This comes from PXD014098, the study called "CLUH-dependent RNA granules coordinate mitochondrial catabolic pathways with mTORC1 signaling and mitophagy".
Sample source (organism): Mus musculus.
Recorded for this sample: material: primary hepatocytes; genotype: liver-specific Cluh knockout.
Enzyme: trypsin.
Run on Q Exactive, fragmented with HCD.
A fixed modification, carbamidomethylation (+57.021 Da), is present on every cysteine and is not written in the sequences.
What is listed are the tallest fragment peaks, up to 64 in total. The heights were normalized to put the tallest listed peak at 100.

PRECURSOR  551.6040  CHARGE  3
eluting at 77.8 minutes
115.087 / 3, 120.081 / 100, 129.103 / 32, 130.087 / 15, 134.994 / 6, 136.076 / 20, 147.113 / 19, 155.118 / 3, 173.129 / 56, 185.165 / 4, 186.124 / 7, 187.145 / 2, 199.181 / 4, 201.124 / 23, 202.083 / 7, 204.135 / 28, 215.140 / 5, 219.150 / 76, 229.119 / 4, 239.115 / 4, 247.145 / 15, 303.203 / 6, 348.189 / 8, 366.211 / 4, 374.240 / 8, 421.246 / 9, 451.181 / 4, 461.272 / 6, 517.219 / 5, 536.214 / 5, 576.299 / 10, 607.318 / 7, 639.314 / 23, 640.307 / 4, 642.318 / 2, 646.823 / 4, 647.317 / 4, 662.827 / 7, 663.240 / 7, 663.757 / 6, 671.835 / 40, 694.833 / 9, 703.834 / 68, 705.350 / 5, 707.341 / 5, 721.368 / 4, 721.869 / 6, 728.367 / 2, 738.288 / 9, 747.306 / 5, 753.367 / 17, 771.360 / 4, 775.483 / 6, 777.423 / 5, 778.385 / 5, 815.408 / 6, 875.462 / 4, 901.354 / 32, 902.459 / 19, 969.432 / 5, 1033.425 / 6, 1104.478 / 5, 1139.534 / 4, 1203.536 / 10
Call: FVEGAREVEM(+15.99)DAVGK
ID confidence: 99%
Mods: oxidation on M10; Calculated monoisotopic mass: 1651.7876 Da; Error: +1.6 ppm; Intensity explained: 60%; From protein: Carbamoyl-phosphate synthase [ammonia], mitochondrial (Cps1, Q8C196); Position in protein: 1169-1183; Species: Mus musculus; Measured neutral mass: 1651.790 Da
What each peak is:
imm(F): 120.081
y1-H2O: 129.103
y1-NH3: 130.087
y1: 147.113
y2-H2O: 186.124
int. VE-CO: 201.124
y2: 204.135
a2: 219.150
int. VE: 229.119
b2: 247.145
y3: 303.203
a3: 348.189
y4: 374.240
y12 2+: 639.314
y13-CH4SO 2+: 671.835
y13-H2O 2+: 694.833
y13 2+: 703.834
y14-CH4SO 2+: 721.368
y14-CH4SO 2+ 13C: 721.869
y14 2+: 753.367